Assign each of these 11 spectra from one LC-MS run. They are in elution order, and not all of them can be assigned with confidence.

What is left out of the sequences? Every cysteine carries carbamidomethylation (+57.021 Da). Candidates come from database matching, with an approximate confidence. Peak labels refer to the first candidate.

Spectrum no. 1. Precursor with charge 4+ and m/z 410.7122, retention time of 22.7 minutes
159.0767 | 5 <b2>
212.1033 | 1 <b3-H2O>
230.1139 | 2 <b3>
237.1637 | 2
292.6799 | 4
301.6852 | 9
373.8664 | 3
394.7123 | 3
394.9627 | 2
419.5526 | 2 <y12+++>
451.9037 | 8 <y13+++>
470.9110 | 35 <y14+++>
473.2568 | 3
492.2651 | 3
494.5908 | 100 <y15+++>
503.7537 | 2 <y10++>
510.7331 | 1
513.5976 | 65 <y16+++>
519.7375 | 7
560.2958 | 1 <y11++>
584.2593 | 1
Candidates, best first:
1. TGAGPHIMAADEAVKAT (85%)
Theoretical neutral mass: 1638.8036 Da; Stretches of unproven order: M8-T17

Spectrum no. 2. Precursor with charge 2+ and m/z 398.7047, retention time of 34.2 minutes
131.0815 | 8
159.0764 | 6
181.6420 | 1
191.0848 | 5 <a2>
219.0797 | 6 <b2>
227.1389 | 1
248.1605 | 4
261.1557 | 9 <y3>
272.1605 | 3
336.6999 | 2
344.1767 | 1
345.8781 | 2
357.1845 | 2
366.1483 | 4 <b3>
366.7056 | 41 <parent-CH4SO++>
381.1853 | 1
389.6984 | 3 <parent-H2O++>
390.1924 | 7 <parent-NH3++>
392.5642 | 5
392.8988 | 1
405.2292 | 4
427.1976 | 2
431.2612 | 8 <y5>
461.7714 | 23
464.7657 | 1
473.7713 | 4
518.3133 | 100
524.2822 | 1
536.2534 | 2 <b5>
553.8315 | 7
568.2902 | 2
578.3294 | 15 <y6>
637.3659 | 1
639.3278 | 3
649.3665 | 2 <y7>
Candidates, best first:
1. M[+15.9949]AFGIGGK (99%)
Theoretical neutral mass: 795.3949 Da; Stretches of unproven order: G4-I5, G6-K8

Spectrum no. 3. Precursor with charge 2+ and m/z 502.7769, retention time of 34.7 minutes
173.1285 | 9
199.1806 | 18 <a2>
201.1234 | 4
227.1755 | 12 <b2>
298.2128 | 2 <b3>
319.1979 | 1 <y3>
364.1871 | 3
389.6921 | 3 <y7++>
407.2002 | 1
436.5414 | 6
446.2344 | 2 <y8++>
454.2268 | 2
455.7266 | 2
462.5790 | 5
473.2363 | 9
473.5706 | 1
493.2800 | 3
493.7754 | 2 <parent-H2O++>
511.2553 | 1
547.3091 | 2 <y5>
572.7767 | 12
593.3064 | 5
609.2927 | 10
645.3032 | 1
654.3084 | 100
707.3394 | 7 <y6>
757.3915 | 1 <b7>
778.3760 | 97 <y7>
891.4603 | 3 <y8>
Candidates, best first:
1. IIACDIATK (99%)
Theoretical neutral mass: 1003.5372 Da; Stretches of unproven order: D5-I6, T8-K9

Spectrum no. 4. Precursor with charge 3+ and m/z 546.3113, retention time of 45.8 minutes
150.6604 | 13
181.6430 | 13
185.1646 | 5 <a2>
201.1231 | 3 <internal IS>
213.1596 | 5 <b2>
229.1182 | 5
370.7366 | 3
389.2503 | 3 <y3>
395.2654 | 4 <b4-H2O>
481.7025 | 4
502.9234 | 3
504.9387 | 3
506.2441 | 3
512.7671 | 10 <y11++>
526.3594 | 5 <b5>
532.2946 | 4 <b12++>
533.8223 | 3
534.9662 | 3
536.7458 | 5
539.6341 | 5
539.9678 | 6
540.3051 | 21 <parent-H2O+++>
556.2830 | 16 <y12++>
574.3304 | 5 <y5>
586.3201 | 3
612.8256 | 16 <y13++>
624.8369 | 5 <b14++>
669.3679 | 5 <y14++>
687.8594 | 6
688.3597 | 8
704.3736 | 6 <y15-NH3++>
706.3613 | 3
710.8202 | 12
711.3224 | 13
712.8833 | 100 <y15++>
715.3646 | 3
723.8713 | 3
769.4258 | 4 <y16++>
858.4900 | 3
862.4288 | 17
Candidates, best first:
1. VISLLSGHAGGANALTR (99%)
Theoretical neutral mass: 1635.9057 Da; Stretches of unproven order: G7-A12, N13-A14, L15-R17

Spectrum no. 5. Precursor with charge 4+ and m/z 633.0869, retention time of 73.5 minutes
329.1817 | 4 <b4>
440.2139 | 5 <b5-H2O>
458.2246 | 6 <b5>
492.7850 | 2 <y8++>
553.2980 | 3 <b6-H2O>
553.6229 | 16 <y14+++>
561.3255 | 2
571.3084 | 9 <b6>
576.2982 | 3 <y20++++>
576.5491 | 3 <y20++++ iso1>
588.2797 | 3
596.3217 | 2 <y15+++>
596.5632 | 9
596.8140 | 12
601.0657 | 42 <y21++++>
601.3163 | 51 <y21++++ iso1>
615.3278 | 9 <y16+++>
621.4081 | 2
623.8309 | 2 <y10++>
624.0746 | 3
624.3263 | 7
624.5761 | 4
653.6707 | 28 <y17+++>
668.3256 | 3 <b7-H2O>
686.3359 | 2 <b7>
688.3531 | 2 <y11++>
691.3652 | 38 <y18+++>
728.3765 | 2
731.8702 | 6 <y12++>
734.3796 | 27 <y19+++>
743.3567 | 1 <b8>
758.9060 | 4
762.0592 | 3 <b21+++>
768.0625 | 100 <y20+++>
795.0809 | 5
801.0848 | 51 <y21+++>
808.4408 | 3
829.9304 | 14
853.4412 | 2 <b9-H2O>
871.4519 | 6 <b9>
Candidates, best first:
1. GAVTELDGKPVSEFDLIDHFIAR (90%)
Theoretical neutral mass: 2528.2911 Da; Stretches of unproven order: G1-A2, P10-V11, F14-D15, L16-I21, A22-R23

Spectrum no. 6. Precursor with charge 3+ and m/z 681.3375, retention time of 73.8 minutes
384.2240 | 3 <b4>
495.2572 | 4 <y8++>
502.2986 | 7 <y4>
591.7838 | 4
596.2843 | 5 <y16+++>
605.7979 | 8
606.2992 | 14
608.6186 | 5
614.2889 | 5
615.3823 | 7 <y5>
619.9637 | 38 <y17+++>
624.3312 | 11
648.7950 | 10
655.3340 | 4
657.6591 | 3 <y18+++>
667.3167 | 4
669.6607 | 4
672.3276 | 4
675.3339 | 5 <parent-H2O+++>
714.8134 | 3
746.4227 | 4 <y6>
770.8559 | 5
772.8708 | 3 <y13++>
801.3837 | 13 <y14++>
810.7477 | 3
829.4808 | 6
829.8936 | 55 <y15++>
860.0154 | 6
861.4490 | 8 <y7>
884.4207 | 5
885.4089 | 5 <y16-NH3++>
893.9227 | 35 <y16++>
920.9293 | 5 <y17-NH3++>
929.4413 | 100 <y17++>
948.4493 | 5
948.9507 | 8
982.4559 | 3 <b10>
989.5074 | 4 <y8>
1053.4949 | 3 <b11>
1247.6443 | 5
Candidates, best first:
1. ALAQGGFTDVAQDMLNIQK with a sodium ion in place of a proton (+21.982 Da) (unlocalised) (90%)

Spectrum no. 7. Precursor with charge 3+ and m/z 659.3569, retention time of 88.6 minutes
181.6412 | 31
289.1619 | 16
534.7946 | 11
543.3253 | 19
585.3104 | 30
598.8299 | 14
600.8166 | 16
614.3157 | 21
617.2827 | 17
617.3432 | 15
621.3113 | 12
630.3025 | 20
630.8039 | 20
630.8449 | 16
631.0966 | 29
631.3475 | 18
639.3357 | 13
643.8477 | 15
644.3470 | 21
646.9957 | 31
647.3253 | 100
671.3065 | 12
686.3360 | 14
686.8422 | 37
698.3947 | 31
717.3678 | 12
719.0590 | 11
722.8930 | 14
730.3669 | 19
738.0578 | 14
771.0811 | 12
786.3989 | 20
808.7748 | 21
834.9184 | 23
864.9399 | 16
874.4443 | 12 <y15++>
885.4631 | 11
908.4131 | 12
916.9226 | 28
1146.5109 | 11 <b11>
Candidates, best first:
1. VGAVESYPEVDILIDSLR at M+1 (45%)
2. DGVLFTPPFTSSALPGITR (15%)

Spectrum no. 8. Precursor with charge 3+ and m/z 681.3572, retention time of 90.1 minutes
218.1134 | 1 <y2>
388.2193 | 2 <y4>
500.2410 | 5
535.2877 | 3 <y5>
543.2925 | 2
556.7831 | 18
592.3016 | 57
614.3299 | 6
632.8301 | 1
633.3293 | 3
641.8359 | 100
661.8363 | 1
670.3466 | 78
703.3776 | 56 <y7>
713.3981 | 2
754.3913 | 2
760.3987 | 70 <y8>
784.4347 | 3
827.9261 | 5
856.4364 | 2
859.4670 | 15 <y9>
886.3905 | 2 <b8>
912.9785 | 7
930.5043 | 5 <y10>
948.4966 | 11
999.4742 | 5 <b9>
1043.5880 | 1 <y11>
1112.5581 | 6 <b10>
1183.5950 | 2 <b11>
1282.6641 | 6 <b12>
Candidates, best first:
1. QGTQQDEVIIAVGPAFGLAQ (90%)
Theoretical neutral mass: 2041.0480 Da; Stretches of unproven order: Q1-V8, P14-A15, G17-L18, A19-Q20

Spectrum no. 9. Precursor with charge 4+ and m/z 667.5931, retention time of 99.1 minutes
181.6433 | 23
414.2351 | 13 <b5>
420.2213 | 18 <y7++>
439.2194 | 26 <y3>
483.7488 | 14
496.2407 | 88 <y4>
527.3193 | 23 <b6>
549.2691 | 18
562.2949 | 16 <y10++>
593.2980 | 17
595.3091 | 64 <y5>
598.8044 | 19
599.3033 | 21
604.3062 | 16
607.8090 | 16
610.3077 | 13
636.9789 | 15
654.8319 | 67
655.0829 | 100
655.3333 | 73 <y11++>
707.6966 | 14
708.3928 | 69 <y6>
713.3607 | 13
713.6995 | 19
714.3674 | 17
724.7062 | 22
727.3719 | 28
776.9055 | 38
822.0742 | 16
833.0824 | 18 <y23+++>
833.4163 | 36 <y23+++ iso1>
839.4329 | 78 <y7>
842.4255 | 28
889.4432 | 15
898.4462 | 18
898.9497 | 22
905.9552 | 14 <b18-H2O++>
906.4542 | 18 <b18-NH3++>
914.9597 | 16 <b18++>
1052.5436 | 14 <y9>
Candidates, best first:
1. GLTAAIEAADAM[+15.9949]VKWANVMLVGYEK (60%)
2. GLTAAIEAADAMVKW[+15.9949]ANVMLVGYEK (15%)

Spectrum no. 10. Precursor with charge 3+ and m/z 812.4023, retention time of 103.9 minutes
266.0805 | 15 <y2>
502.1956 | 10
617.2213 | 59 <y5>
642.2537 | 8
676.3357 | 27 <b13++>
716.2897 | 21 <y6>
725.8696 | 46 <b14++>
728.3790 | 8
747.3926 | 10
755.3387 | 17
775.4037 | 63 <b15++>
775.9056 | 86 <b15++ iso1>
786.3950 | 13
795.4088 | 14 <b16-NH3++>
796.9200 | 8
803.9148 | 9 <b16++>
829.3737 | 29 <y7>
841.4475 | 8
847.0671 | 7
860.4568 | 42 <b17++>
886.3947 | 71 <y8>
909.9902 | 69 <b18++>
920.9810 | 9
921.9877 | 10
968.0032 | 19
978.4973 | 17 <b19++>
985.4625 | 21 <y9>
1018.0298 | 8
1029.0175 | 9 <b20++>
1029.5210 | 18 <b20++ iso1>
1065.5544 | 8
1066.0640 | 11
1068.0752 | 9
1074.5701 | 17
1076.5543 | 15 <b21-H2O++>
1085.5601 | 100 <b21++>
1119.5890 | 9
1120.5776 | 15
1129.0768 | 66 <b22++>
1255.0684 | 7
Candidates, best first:
1. HVFSGPNEAIDLAVVGIVDTLSC, carrying a sodium ion in place of a proton (+21.982 Da) at an undetermined site (40%)

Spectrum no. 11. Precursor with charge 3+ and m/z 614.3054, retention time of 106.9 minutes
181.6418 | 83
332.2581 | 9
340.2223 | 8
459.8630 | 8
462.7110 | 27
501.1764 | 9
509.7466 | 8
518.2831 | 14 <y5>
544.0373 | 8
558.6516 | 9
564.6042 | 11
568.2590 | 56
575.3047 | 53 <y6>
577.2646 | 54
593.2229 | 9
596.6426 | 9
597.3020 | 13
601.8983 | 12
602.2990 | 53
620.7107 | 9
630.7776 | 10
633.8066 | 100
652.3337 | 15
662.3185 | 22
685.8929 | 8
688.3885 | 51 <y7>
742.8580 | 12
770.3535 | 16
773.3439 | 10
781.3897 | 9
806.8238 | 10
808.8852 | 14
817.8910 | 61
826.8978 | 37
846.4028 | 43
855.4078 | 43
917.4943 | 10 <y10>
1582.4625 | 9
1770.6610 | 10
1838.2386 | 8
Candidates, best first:
1. SCSLTEFVGTAIGDTIGL (30%)
2. SCSLTEFVGTAIGDTLGL (30%)

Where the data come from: Sample organism: Salmonella enterica subsp. enterica serovar Typhimurium str. LT2. The sample: strain: LT2; treatment: DSSO cross-linker. Proteolysis was carried out with trypsin. Mass spectrometer: Orbitrap Fusion Lumos. Fragmentation method: CID.